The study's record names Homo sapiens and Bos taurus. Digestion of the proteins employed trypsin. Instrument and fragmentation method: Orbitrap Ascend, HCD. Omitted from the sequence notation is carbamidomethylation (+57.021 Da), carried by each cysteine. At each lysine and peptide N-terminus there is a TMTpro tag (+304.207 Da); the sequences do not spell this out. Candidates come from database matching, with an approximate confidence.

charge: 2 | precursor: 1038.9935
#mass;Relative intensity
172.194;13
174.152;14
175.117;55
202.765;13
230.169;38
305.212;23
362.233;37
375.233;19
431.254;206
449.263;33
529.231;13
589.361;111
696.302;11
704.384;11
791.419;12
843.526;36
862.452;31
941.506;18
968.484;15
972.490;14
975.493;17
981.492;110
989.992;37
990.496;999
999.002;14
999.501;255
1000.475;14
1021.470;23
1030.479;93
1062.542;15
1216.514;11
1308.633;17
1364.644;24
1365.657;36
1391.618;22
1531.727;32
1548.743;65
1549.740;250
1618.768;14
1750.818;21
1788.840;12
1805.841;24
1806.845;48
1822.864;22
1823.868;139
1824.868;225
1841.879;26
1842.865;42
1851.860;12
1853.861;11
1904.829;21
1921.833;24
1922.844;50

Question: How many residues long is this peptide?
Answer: Peptide length = 18 residues.

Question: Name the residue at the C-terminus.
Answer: Arginine, written R.

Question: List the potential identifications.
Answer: GS(+79.97)PSGGSTAEASDTLSIR, very likely

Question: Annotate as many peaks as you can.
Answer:
y1 +R	175.117
y3 +SI	375.233
y5 +TL	589.361
y6 +D	704.384
y7 +S	791.419
y8 +A	862.452
y10 +AE	1062.542
y14	1364.644
y16 +PS	1548.743
b1 +G	362.233
b2 +S(+79.97)	529.231
y16-17	1531.727
b2-98	431.254
prec-98^2	989.992
prec-17^2	1030.479
whole tag	305.212
y14 iso1	1365.657